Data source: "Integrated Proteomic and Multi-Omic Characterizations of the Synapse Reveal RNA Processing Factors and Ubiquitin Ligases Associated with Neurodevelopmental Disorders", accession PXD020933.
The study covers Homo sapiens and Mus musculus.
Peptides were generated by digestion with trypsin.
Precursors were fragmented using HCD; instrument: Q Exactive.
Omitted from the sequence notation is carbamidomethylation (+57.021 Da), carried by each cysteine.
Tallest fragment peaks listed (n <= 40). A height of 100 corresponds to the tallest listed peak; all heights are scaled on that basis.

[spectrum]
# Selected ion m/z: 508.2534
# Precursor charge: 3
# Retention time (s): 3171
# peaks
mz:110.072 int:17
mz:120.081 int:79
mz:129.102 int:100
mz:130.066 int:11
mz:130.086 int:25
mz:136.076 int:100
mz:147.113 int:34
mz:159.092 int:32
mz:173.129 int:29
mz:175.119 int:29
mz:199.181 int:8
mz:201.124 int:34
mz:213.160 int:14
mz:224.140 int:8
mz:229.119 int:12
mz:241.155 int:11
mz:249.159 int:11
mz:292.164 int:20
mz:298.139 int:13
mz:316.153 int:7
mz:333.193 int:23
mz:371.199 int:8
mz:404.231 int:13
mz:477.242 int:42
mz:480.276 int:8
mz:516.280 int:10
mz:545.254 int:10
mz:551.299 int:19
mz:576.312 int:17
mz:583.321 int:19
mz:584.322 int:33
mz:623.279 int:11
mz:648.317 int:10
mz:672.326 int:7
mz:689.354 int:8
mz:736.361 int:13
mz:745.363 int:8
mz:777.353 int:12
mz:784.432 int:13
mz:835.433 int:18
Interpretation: YKLYQEM[Oxidation]FAWK (0.99)
Modifications: oxidation on M7
Molecular formula: C74H103N15O18S
Explained intensity: 50%
Backbone bonds with an ion: 5 of 10
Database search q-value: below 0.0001
Neutral mass: 1521.738 Da
Residues the ladder does not order: Y1-K2, L3-M7
Peak assignments: 120.081 F immonium; 129.102 y1-H2O+; 130.086 y1-NH3+; 136.076 Y immonium; 147.113 y1+; 159.092 W immonium; 292.164 b2+; 333.193 y2+; 404.231 y3+; 551.299 y4+